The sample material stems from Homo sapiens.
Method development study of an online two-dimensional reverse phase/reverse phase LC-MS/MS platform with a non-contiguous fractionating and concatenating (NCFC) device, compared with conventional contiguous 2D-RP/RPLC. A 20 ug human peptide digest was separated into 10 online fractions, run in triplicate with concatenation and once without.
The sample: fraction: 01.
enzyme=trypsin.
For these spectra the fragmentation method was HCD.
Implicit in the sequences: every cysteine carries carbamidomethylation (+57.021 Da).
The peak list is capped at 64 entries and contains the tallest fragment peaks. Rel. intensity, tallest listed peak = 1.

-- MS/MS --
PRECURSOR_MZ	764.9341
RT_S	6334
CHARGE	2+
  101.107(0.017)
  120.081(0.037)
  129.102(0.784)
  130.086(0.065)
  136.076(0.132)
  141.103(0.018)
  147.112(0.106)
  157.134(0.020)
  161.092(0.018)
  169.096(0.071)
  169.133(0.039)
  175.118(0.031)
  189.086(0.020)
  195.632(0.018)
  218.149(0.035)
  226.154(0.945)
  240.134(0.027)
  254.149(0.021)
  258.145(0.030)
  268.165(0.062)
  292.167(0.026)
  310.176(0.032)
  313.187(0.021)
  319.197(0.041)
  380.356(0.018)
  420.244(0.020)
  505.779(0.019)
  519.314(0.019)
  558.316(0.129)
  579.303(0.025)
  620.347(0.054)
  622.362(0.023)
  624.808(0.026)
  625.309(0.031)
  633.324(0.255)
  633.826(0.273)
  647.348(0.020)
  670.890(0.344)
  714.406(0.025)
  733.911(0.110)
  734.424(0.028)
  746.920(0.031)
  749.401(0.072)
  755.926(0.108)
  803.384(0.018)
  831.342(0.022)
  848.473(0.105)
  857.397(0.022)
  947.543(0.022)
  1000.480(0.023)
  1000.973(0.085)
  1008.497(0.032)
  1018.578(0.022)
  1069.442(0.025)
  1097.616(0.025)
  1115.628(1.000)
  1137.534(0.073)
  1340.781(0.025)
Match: TSPKPAVVETVTTAK, 0.99
PTMs: none
Calculated mass: 1527.8508 Da
Bond coverage: 13 of 14
Protein: Methionine--tRNA ligase, cytoplasmic (MARS1, P56192)
Position in protein: 824-838
Taxon: Homo sapiens
Neutral mass: 1527.854 Da
Order taken from the database: E9-T10
What each peak is: 101.107: Imm-K, 129.102: y1-H2O, 130.086: y1-NH3, 147.112: y1, 161.092: a2, 189.086: b2, 218.149: y2, 258.145: a3, 268.165: int PAV, 313.187: int SPK, 319.197: y3, 420.244: y4, 505.779: b10++, 519.314: y5, 558.316: y11++, 622.362: y12++, 647.348: b13-H2O++, 670.890: y13++, 714.406: y14++, 749.401: y7, 755.926: prec-H2O++, 848.473: y8, 947.543: y9, 1018.578: y10, 1097.616: y11-H2O, 1115.628: y11, 1340.781: y13